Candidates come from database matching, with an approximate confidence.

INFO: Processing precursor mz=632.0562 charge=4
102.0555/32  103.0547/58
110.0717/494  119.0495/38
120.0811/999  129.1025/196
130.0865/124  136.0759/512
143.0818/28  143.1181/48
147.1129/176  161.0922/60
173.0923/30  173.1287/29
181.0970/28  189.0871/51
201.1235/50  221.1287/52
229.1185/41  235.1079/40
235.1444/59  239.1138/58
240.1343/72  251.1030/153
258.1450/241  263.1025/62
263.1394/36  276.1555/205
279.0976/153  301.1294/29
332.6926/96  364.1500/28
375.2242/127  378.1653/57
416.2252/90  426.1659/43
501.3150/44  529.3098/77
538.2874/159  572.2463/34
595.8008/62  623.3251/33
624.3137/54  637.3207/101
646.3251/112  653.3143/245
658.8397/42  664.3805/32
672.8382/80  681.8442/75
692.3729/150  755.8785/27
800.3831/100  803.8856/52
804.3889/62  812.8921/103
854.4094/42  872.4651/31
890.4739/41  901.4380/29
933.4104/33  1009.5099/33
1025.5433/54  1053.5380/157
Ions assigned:
147.1129  y1
276.1555  y2
375.2242  y3
538.2874  y4
653.3143  y5
800.3831  y6
901.4380  y7
189.0871  b2
416.2252  b4
529.3098  b5
692.3729  b6
890.4739  b8
1053.5380  b9
595.8008  b10++
646.3251  b11++
681.8442  b12++
812.8921  b14++
129.1025  y1-H2O
130.0865  y1-NH3
258.1450  y2-H2O
872.4651  b8-H2O
637.3207  b11-H2O++
672.8382  b12-H2O++
803.8856  b14-H2O++
854.4094  b15-H2O++
161.0922  a2
501.3150  a5
664.3805  a6
1025.5433  a9
173.0923  int(TA)
201.1235  int(VE-CO)
229.1185  int(VE)
235.1079  int(FD-CO)
235.1444  int(YV-CO)
239.1138  int(HT)
251.1030  int(DY-CO)
263.1025  int(FD)
263.1394  int(YV)
279.0976  int(DY)
301.1294  int(YH)
364.1500  int(FDT)
378.1653  int(DYV)
426.1659  int(FDY)
102.0555  imm(E)
110.0717  imm(H)
120.0811  imm(F)
136.0759  imm(Y)
804.3889  b14-H2O++ isotope
Plausible peptides:
* TSARIYPTYHTAFDTFDYVEK (almost certain)
Monoisotopic mass: 2524.1911 Da
Mass error: +1.8 ppm
Intensity explained: 89%
Precursor neutral mass: 2524.196 Da

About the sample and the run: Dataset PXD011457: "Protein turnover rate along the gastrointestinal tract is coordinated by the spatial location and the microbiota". The analysed material came from Mus musculus. The proteins had been digested by trypsin. Fragmentation: HCD.